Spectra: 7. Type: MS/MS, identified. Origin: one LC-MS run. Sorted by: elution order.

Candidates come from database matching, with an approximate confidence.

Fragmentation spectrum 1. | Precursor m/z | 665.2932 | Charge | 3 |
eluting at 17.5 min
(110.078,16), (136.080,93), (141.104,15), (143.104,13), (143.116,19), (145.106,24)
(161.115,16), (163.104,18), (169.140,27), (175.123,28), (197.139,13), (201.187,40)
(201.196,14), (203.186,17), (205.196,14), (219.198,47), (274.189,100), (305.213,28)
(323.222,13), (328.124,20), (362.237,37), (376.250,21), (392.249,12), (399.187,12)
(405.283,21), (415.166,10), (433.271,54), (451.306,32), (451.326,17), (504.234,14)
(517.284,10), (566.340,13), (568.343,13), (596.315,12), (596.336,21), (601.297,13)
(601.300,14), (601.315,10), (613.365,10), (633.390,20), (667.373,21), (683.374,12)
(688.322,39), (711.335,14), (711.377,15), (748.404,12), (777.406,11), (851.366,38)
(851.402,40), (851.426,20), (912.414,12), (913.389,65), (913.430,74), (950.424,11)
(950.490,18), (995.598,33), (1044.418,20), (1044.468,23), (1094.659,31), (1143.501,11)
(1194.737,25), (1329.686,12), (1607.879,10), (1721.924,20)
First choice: [iTRAQ8plex]-GAYDSDMVYSPDDVR (99%)
What each peak is: {"175.123": "y1", "274.189": "y2", "504.234": "y4", "601.297": "y5", "688.322": "y6", "851.402": "y7", "362.237": "b1", "433.271": "b2", "596.336": "b3", "711.377": "b4", "913.430": "b6", "1044.468": "b7", "405.283": "a2", "568.343": "a3", "683.374": "a4", "305.213": "cleaved tag"}

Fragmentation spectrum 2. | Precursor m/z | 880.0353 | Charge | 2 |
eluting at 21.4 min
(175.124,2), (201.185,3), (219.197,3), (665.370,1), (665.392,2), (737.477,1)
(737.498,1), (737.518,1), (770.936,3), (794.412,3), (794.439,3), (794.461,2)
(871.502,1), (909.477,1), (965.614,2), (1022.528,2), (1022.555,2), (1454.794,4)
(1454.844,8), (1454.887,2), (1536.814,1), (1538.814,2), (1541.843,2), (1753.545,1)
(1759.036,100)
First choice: [iTRAQ8plex]-K[iTRAQ8plex]LDEYLLTR (90%)
What each peak is: {"665.392": "y5", "794.439": "y6", "909.477": "y7", "1022.555": "y8", "737.518": "b1", "965.614": "b3", "871.502": "precursor-NH3^2+"}

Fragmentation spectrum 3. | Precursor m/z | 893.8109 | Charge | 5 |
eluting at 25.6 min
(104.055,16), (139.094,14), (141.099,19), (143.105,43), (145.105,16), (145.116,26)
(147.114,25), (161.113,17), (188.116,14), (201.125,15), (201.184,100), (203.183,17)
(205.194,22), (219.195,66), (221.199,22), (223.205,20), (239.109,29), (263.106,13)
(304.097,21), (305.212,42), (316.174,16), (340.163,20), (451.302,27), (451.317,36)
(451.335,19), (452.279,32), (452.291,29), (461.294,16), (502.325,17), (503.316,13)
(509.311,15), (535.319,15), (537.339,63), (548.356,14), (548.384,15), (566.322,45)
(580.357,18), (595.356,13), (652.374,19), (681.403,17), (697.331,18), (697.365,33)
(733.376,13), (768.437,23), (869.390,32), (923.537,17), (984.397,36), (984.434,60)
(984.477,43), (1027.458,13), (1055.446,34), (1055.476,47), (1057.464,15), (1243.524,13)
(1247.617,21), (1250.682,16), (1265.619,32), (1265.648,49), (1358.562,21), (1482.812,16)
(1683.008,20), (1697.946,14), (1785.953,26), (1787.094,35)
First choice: [iTRAQ8plex]-FGGMGDDAMGDFDDDDDDEQEVSK[iTRAQ8plex]PGGQGTSTEK[iTRAQ8plex] (90%)
Protein: Co-chaperone protein p23 (Ahy_A02g005954, A0A445E8B4)
What each peak is: {"451.317": "y1", "580.357": "y2", "681.403": "y3", "768.437": "y4", "1265.648": "y10", "1697.946": "y11", "452.279": "b1", "566.322": "b3", "697.365": "b4", "984.434": "b7", "1055.476": "b8", "1243.524": "b10", "1358.562": "b11", "304.097": "internal MGD", "104.055": "imm. M", "305.212": "cleaved tag"}

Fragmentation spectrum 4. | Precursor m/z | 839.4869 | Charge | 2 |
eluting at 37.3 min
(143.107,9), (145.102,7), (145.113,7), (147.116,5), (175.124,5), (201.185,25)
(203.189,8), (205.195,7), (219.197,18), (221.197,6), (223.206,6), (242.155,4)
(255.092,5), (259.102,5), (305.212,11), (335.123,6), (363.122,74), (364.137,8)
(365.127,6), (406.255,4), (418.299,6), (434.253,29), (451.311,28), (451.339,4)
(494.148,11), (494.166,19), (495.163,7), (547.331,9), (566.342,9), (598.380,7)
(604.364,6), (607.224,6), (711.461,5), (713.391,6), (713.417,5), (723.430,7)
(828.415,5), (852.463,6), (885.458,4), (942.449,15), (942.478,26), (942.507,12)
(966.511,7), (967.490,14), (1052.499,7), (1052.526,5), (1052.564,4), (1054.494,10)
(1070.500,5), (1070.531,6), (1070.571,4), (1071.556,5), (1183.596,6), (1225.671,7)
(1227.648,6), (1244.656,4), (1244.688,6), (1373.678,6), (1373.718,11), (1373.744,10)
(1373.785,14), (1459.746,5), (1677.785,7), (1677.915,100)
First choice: [iTRAQ8plex]-ELGFTDIFK[iTRAQ8plex] (99%)
What each peak is: {"451.311": "y1", "598.380": "y2", "711.461": "y3", "1244.688": "y8", "434.253": "b1", "547.331": "b2", "852.463": "b5", "967.490": "b6", "1227.648": "b8", "406.255": "a1"}

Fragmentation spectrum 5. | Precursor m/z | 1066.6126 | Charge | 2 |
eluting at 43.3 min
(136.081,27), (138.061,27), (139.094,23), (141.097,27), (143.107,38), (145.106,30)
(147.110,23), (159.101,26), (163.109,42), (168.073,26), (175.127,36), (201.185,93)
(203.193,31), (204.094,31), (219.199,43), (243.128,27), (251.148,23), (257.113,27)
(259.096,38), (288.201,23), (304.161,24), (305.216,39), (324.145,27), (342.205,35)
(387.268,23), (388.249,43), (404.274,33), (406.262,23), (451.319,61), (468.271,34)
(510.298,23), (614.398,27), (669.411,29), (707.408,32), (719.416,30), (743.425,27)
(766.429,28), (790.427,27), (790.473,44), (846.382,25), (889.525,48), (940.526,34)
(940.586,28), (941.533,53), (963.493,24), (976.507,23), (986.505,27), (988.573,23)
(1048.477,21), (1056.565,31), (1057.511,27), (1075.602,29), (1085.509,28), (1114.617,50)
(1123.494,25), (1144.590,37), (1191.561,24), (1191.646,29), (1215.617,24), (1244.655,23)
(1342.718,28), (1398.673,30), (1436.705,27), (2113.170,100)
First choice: [iTRAQ8plex]-TALEAVVSANEELVQVR (90%)
Protein: ABC transporter domain-containing protein (Ahy_A05g022514, A0A445D0T1)
What each peak is: {"614.398": "y5", "1144.590": "y10", "1342.718": "y12", "406.262": "b1", "719.416": "b4", "790.473": "b5", "889.525": "b6"}

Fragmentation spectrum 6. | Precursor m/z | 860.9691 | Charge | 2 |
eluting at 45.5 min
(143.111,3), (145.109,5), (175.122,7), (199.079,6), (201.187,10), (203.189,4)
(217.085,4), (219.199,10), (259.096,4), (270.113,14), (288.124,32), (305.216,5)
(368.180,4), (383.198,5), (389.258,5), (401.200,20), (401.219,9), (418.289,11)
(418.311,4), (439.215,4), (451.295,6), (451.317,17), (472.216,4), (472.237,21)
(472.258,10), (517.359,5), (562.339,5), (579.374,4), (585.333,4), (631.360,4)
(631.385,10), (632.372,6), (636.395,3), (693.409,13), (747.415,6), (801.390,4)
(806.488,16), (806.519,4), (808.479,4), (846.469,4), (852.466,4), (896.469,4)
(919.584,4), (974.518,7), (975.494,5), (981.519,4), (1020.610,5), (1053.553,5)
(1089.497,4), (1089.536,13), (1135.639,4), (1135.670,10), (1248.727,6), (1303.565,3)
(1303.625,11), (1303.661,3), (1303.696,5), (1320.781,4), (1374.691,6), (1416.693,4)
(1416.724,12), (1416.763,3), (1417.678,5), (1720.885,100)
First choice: [iTRAQ8plex]-LVDDVEDLETLR (90%)
Protein: Poly [ADP-ribose] polymerase (Ahy_A06g026358, A0A445CK95)
What each peak is: {"389.258": "y3", "631.385": "y5", "974.518": "y8", "1089.536": "y9", "1303.625": "y11", "418.289": "b1", "517.359": "b2", "747.415": "b4", "846.469": "b5", "852.466": "precursor-NH3^2+"}

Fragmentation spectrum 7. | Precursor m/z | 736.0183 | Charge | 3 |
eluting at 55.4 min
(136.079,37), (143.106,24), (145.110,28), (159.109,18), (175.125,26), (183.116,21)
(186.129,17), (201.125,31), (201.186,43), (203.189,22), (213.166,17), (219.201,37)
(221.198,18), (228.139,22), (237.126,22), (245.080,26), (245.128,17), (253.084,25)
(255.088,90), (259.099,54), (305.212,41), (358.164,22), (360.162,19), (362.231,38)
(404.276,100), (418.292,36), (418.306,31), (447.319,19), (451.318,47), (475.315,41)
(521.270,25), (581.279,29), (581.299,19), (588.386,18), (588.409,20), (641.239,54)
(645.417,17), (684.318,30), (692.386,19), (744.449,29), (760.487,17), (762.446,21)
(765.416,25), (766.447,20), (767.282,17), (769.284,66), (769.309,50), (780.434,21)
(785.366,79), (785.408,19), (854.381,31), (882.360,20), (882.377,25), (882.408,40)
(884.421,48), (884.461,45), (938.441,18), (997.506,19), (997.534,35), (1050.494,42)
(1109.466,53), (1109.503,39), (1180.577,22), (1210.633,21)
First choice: [iTRAQ8plex]-LSSTSPFDELEDFAMGR (90%)
What each peak is: {"581.279": "y5", "938.441": "y8", "418.292": "b1", "780.434": "b5", "305.212": "cleaved tag"}

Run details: The biological source of the sample is Arachis hypogaea. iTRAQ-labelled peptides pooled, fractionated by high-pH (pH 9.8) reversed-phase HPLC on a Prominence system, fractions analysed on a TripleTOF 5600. Enzyme: trypsin. Source instrument: TripleTOF 5600.